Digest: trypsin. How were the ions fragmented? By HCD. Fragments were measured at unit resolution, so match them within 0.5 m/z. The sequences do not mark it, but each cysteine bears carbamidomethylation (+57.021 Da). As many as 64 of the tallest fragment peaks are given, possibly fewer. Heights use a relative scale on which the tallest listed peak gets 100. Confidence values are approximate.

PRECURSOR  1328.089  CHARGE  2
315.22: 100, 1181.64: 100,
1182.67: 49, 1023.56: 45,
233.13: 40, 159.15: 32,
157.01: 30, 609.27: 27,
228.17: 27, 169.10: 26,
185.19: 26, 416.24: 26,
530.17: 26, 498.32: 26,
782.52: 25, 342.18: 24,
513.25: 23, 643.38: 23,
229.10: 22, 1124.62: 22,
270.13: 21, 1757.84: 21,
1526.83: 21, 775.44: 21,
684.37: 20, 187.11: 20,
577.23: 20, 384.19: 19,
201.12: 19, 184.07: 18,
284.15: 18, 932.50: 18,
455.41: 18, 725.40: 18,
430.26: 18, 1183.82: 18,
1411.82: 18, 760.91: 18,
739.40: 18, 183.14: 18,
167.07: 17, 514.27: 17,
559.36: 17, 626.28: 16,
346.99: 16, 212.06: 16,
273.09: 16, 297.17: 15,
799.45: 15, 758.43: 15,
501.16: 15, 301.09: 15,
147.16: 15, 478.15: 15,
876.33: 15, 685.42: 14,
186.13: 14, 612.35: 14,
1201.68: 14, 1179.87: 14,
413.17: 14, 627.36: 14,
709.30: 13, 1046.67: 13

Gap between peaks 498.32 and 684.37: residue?
The gap is 186.05, which matches tryptophan (W), residue mass 186.08.

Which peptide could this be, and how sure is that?
[+43.0058]-LLNNWDVCADMVGTFTDTEDPAK 0.90

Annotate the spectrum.
| m/z | ion |
|---|---|
| 147.16 | y1 +K |
| 315.22 | y3 +PA |
| 430.26 | y4 +D |
| 559.36 | y5 +E |
| 775.44 | y7 +DT |
| 1023.56 | y9 +FT |
| 1124.62 | y10 +T |
| 1181.64 | y11 +G |
| 1411.82 | y13 +MV |
| 1526.83 | y14 +D |
| 1757.84 | y16 +CA |
| 157.01 | b1 +[+43.0058]-L |
| 270.13 | b2 +L |
| 384.19 | b3 +N |
| 498.32 | b4 +N |
| 684.37 | b5 +W |
| 799.45 | b6 +D |
| 201.12 | y2-NH3 |
| 643.38 | y6-NH3 |
| 758.43 | y7-NH3 |
| 782.52 | b6-NH3 |
| 159.15 | imm. W |
| 1182.67 | y11 13C |

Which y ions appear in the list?
y1, y3, y4, y5, y7, y9, y10, y11, y13, y14 and y16.